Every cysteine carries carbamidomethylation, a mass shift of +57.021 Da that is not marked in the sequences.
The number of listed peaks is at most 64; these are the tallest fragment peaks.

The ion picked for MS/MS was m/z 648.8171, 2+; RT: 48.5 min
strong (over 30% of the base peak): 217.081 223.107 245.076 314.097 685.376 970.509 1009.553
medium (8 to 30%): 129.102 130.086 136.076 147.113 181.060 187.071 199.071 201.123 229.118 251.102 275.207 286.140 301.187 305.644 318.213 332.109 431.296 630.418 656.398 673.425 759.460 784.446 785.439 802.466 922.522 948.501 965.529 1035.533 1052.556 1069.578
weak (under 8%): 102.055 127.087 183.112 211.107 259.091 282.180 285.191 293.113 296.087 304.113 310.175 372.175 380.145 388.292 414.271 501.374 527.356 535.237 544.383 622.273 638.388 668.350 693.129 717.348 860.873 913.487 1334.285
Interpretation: DESYEELLK(carb)K
Estimated confidence: probable
Formula: C56H89N13O22
Theoretical neutral mass: 1295.6245 Da
Error: -3.7 ppm
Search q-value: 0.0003
Protein's organism: Mus musculus
Order taken from the database: D1-E2
Peak identities:
102.055 imm. E
129.102 y1-H2O
130.086 y1-NH3
136.076 imm. Y
147.113 y1
217.081 a2
223.107 int SY-CO
245.076 b2
251.102 int SY
259.091 int EE
285.191 int LK(carb)
293.113 int YE
301.187 y2-NH3
304.113 a3
314.097 b3-H2O
318.213 y2
332.109 b3
372.175 int EEL
380.145 int ESY
414.271 y3-NH3
431.296 y3
527.356 y4-NH3
535.237 int YEEL
544.383 y4
656.398 y5-NH3
673.425 y5
785.439 y6-NH3
802.466 y6
948.501 y7-NH3
965.529 y7
1035.533 y8-NH3
1052.556 y8

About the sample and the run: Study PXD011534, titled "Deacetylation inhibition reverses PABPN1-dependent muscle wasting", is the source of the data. The sample was taken from Mus musculus. Experimental condition: genotype: PABPN1 knockdown (shRNA); extract: acetyl-lysine peptide enrichment. Protease for the digest: trypsin. The mass spectrometer was Q Exactive.